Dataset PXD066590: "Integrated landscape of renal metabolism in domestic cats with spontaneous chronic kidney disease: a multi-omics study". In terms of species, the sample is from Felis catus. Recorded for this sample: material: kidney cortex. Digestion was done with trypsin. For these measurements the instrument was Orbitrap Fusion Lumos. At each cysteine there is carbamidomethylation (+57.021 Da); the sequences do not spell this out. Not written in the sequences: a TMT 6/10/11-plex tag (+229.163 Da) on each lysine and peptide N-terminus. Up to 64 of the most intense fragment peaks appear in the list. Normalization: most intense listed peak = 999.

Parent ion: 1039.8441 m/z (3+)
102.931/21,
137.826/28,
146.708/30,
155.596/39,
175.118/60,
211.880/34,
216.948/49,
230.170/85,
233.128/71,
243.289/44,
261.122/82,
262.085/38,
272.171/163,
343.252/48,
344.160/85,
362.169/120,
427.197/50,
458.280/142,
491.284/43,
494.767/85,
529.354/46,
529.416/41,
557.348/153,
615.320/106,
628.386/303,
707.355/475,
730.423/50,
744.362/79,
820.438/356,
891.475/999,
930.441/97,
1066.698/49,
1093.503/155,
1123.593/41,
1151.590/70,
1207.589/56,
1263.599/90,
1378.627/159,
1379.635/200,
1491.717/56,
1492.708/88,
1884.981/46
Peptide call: FNTDIAPYTTCLIN(+0.98)GIYWEQNTPR
Posterior probability: 40%
Competing matches: another sequence or form (60%)
Precursor neutral mass: 3116.510 Da
Labelled peaks: b6 891.475, b4 707.355, b5 820.438, y11 iso1 1379.635, y2 272.171, y11 1378.627, y8 1093.503, int(PYT) 362.169, y5 615.320, y7 930.441, y10 1263.599, y12 iso1 1492.708, int(PYT-H2O) 344.160, cleaved tag 230.170, int(PY) 261.122, y6 744.362, int(PY-CO) 233.128, b8 1151.590, y1 175.118, y12 1491.717, b2 491.284, a8 1123.593, int(TC) 262.085